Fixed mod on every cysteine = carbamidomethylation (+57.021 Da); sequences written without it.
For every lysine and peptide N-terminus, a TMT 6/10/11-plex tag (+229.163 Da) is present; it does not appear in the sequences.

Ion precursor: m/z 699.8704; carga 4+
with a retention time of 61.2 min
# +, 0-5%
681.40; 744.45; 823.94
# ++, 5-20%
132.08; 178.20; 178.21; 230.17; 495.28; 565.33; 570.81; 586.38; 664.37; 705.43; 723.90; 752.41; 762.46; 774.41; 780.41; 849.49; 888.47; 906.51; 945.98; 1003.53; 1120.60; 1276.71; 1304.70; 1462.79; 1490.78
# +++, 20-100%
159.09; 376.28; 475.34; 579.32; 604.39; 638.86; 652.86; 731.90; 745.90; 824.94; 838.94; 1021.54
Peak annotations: 159.09 -> W immonium; 230.17 -> tag ion; 376.28 -> y1; 475.34 -> y2; 495.28 -> b7²⁺; 570.81 -> b9-NH3²⁺; 579.32 -> b9²⁺; 586.38 -> y3-H2O; 604.39 -> y3; 652.86 -> b10²⁺; 664.37 -> b4-NH3; 681.40 -> b4; 705.43 -> y4; 744.45 -> y5-H2O; 745.90 -> b11²⁺; 762.46 -> y5; 838.94 -> b12²⁺; 849.49 -> y6; 888.47 -> b13²⁺; 906.51 -> y7; 945.98 -> b14²⁺; 1003.53 -> y8-H2O; 1021.54 -> y8; 1120.60 -> y9; 1276.71 -> a10; 1304.70 -> b10; 1462.79 -> a11; 1490.78 -> b11
Likeliest peptide: TGHRPPNPAFWWVN[Deamidated]GSGTEVK
How sure: 99%
Mods: deamidation on N14
Calculated monoisotopic mass: 2795.4549 Da
Error: -0.9 ppm
Bonds covered: 14 of 20
From protein: Acyl-coenzyme A synthetase ACSM5, mitochondrial (Acsm5, Q8BGA8)
Location: 68-88
Protein's organism: Mus musculus
Neutral mass: 2795.452 Da
Order not fixed by the main ion series: T1-R4, P5-N7, P8-A9

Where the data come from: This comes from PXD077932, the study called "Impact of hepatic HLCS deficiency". The sample is from Mus musculus. Sample details: run type: fraction series; material: liver; genotype: Hlcs floxed; time: 24 h fasted; tmt mix: eGFP-injected control and iCre-injected Hlcs liver knockout; fraction: 9. Proteolytic enzyme: trypsin. The fragmentation method was HCD, and the measurements were made on Orbitrap Fusion Lumos.